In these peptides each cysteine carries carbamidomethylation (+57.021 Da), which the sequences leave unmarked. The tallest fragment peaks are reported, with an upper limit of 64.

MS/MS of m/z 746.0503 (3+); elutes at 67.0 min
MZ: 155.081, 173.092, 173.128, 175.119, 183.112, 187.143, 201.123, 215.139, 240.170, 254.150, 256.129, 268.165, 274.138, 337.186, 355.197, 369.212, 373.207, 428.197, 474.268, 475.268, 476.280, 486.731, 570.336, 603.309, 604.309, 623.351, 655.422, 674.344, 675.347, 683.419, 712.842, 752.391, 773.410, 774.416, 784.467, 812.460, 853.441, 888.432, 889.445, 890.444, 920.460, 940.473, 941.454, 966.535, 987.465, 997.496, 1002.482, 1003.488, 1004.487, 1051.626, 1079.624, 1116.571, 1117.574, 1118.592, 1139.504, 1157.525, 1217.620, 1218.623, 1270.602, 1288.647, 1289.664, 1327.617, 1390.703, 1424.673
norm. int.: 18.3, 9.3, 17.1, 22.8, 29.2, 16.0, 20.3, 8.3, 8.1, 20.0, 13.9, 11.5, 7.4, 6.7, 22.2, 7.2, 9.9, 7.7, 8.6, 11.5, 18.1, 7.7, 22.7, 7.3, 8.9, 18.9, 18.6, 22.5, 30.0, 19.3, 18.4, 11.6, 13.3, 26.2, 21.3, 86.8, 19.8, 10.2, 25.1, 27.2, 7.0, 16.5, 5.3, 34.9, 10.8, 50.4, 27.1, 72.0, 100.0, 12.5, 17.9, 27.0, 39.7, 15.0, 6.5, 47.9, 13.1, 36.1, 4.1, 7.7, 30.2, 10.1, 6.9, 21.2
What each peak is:
| m/z | ion |
|---|---|
| 175.12 | y1 |
| 476.28 | y4 |
| 623.35 | y5 |
| 752.39 | y6 |
| 853.44 | y7 |
| 940.47 | y8 |
| 997.50 | y9 |
| 1157.53 | y10 |
| 1270.60 | y11 |
| 1327.62 | y12 |
| 1424.67 | y13 |
| 712.84 | y13²⁺ |
| 941.45 | y17²⁺ |
| 570.34 | b5 |
| 683.42 | b6 |
| 812.46 | b7 |
| 966.54 | b9 |
| 1079.62 | b10 |
| 1139.50 | y10-H2O |
| 655.42 | a6 |
| 784.47 | a7 |
| 1051.63 | a10 |
| 268.17 | internal PGL |
| 428.20 | internal PGLC |
Best match: VRVTNIEPGLCGSTEFSTIR
P(correct): 99%
Lower-ranked matches: n/a
Mods: only the fixed ones
Monoisotopic mass: 2235.1318 Da
Matched intensity: 39%
Bond coverage: 14 of 19
Organism: Streptococcus mutans
Residues whose order the peaks leave open: V1-V3, T4-N5, S17-I19

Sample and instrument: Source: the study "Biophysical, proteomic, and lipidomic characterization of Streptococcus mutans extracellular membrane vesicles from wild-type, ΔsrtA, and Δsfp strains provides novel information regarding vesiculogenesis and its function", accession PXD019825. Organism of origin: Streptococcus mutans serotype C. Protease for the digest: trypsin. Measurements were performed with Q Exactive HF as the instrument.